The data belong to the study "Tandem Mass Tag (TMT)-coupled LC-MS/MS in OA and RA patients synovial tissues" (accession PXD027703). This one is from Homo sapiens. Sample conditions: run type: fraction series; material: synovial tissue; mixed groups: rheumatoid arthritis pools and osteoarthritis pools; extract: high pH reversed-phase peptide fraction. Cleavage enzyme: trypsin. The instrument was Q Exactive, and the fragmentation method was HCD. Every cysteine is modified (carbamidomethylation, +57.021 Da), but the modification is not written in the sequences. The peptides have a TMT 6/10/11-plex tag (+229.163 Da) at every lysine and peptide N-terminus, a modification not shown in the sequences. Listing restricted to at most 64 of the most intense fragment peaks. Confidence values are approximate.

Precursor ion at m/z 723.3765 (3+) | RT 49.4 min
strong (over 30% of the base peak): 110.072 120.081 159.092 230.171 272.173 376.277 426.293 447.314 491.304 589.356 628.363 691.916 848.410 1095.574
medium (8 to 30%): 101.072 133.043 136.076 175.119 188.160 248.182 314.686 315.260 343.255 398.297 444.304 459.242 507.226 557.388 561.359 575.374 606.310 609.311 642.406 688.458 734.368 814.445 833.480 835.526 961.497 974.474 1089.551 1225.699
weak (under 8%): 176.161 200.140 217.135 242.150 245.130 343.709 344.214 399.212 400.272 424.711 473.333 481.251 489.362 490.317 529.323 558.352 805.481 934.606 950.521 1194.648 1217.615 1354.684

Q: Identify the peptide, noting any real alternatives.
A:
  PVYPFFDVCWHDK | 99%

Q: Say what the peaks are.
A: 230.171 cleaved tag; 376.277 y1; 589.356 b3; 120.081 Imm-F; 110.072 Imm-H; 491.304 y2; 628.363 y3; 426.293 b2; 1095.574 b7; 159.092 Imm-W; 833.480 b5; 314.686 y3++; 814.445 y4; 136.076 Imm-Y; 507.226 int PFFD; 133.043 Imm-C(cam); 561.359 a3; 398.297 a2; 974.474 y5; 399.212 y4-NH3++; 217.135 int PF-CO; 1194.648 b8; 245.130 int PF; 805.481 a5; 1354.684 b9

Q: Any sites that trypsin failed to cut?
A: Count: 0.

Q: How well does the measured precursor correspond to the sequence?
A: Compared with the calculated m/z (723.3728), the error amounts to +5.1 ppm.

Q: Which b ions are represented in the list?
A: b2, b3, b5, b7, b8 and b9.

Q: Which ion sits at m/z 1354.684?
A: The m/z 1354.684 peak is b9, meaning the first 9 residues (PVYPFFDVC), charge 1+.